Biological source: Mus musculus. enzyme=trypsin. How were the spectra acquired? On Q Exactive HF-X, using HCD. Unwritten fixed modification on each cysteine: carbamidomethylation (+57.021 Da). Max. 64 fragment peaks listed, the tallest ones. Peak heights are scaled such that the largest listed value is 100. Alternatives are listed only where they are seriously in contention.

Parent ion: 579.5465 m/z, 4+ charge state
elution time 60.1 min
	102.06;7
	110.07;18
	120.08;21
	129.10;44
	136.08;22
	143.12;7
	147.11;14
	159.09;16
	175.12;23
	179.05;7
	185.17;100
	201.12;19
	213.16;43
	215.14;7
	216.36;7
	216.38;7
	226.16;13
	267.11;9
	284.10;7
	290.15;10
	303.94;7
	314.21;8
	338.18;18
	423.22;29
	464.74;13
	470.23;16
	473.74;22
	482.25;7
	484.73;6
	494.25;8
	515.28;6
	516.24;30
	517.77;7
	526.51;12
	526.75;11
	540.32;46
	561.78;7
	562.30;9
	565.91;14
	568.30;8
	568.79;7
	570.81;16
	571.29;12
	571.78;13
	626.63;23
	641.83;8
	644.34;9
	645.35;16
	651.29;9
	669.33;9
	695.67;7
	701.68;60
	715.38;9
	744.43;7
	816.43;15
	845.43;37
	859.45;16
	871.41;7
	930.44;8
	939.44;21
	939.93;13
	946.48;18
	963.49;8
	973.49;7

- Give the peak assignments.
  y1+ 175.12, y2+ 290.15, y4+ 516.24, y5+ 644.34, y6+ 715.38, y7+ 816.43, y8+ 963.49, y8++ 482.25, y9++ 517.77, y10++ 568.30, y11++ 641.83, y16++ 939.44, y16+++ 626.63, y17+++ 669.33, y18+++ 701.68, y18++++ 526.51, b2+ 213.16, y8-NH3++ 473.74, y16-H2O++ 930.44, a2+ 185.17, int(PK) 226.16, int(HE) 267.11, int(KPED) 470.23, imm. E 102.06, imm. H 110.07, imm. F 120.08

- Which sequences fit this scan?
  LVPKHEEEAFTAFTAKPEDR, 0.99